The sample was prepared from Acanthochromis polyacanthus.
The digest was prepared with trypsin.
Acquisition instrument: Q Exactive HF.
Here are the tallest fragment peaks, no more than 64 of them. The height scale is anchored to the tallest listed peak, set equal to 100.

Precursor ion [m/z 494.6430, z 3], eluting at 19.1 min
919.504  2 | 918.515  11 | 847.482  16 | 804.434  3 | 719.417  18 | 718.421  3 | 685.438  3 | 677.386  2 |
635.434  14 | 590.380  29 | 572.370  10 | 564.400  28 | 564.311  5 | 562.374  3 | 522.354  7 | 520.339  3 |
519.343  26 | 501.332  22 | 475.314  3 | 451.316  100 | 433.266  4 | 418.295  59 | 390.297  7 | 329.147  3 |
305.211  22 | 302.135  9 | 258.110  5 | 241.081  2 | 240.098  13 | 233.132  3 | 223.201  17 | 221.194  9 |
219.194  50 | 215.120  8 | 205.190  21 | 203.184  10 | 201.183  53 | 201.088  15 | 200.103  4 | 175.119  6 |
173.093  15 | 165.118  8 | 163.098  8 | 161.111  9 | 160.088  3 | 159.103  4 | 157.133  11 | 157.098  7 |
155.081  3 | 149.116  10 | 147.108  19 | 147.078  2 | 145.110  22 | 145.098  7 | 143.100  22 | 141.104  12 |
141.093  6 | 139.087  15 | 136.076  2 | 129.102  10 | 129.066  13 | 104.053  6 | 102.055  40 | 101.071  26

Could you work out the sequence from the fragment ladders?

The uncharged mass of the precursor at m/z 494.6430 (3+) is 1480.907 Da.

y ions read from the C-terminal end; the starting point is water plus a proton (19.018):
y1 451.316: +432.298 = K(+304.21)
y2 564.400: +113.084 = L/I
y3 635.434: +71.034 = A
Last y -> MH+ (whole peptide): 846.48 = a gap of unknown composition

b ions in order from the N-terminus, measured from a proton (1.007):
b1 418.295: +417.288 = L/I with the terminal +304.21
b2 519.343: +101.048 = T
b3 590.380: +71.037 = A
b4 719.417: +129.037 = E
b5 847.482: +128.065 = Q
b6 918.515: +71.033 = A
End of the b ladder to MH+ - H2O: 545.39 = possibly K(+304.21) + L/I (order not shown)

The matched peptide is [+304.2054]-ITAEQALK[+304.2054], calculated mass 1480.907 Da. The masses do not tell L from I, so that choice is not read from the ladders.

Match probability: 95%
Assignments: 101.07 = imm Q, 102.06 = imm E, 302.14 = int. TAE, 305.21 = intact tag, 329.15 = int. AEQ, 390.30 = a1, 418.30 = b1, 451.32 = y1, 501.33 = b2-H2O, 519.34 = b2, 564.40 = y2, 572.37 = b3-H2O, 590.38 = b3, 635.43 = y3, 719.42 = b4, 847.48 = b5, 918.52 = b6